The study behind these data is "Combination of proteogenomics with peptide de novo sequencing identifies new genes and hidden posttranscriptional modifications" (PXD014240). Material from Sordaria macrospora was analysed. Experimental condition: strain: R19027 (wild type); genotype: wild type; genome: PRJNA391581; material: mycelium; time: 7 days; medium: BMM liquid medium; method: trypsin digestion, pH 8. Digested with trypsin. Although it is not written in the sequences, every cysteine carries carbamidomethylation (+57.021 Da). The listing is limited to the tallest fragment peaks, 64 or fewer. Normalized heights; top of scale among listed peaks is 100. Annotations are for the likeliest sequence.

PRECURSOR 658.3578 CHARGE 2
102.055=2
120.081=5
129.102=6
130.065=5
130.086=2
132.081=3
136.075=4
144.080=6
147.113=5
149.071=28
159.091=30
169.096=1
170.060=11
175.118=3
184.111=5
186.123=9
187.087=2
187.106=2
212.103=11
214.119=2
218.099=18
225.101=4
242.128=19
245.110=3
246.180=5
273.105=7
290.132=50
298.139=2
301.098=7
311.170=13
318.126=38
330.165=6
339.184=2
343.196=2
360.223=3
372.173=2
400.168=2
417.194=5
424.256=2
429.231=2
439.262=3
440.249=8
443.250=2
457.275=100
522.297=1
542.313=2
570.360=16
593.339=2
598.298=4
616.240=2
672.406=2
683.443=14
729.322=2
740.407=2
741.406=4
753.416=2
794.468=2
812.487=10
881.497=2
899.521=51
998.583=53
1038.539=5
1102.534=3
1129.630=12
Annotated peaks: 147.113 -> y1 +K; 246.180 -> y2 +V; 360.223 -> y3 +N; 457.275 -> y4 +P; 570.360 -> y5 +L; 683.443 -> y6 +L; 812.487 -> y7 +E; 899.521 -> y8 +S; 998.583 -> y9 +V; 1129.630 -> y10 +M; 318.126 -> b2 +WM; 417.194 -> b3 +V; 129.102 -> y1-H2O; 130.086 -> y1-NH3; 343.196 -> y3-NH3; 439.262 -> y4-H2O; 440.249 -> y4-NH3; 794.468 -> y7-H2O; 290.132 -> a2; 169.096 -> int VS-H2O; 186.123 -> int NV-CO; 187.106 -> int VS; 212.103 -> int PN; 214.119 -> int NV; 311.170 -> int PNV; 330.165 -> int SEL; 424.256 -> int LPNV; 429.231 -> int VSEL; 443.250 -> int SELL; 102.055 -> imm(E); 159.091 -> imm(W)
Assignment: WMVSELLPNVK, probability 0.99
Modifications: none; Calculated mass: 1314.7006 Da; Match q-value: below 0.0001; Organism: Sordaria macrospora; Precursor neutral mass: 1314.701 Da; Residues the ladder does not order: none